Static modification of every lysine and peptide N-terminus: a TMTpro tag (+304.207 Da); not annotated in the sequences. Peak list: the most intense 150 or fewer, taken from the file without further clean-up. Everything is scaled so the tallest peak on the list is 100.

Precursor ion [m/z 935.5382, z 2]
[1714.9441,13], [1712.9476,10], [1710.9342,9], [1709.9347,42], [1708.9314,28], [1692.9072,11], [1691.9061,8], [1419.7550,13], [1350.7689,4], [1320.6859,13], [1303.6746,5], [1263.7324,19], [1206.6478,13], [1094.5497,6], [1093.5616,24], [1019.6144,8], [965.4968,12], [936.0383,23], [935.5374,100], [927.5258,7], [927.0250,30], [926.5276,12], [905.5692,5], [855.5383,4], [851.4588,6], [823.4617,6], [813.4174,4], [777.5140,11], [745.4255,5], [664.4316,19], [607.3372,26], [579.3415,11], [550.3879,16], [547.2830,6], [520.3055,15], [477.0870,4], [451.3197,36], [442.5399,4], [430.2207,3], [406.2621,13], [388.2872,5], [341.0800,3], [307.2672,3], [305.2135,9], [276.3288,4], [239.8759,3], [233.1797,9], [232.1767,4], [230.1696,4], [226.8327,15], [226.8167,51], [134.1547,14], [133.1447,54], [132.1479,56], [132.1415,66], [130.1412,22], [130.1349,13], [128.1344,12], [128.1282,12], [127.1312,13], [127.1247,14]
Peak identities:
m/z 127.1247: tag reporter
m/z 127.1312: tag reporter
m/z 128.1282: tag reporter
m/z 128.1344: tag reporter
m/z 130.1349: tag reporter
m/z 130.1412: tag reporter
m/z 132.1415: tag reporter
m/z 132.1479: tag reporter
m/z 133.1447: tag reporter
m/z 134.1547: tag reporter
m/z 305.2135: cleaved tag
m/z 406.2621: b1+
m/z 451.3197: y1+
m/z 520.3055: b2+
m/z 550.3879: y2+
m/z 579.3415: a3+
m/z 607.3372: b3+
m/z 664.4316: y3+
m/z 777.5140: y4+
m/z 823.4617: a5+
m/z 851.4588: b5+
m/z 905.5692: y5+
m/z 926.5276: parent-H2O++
m/z 927.0250: parent-NH3++
m/z 927.5258: parent-NH3++ M+1
m/z 935.5374: parent++
m/z 936.0383: parent++ M+1
m/z 965.4968: b6+
m/z 1019.6144: y6+
m/z 1093.5616: b7+
m/z 1206.6478: b8+
m/z 1263.7324: y8+
m/z 1320.6859: b9+
m/z 1350.7689: y9+
m/z 1419.7550: b10+
Proposed peptides:
1. TNSPFNQLNVK - almost certain
Modified residues: only the fixed ones | Molecular formula: C71[13C]14H138N18[15N]4O24 | Calculated mass: 1869.0605 Da | Protein match: RNA polymerase sigma factor (fliA, Q6MI54) | Species: Bdellovibrio bacteriovorus | Stretches of unproven order: P4-F5

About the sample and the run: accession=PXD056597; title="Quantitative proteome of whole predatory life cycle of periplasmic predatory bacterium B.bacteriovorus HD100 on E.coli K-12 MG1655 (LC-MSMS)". Sample: Bdellovibrio bacteriovorus HD100. The protease used was trypsin. Run on Orbitrap Fusion Lumos.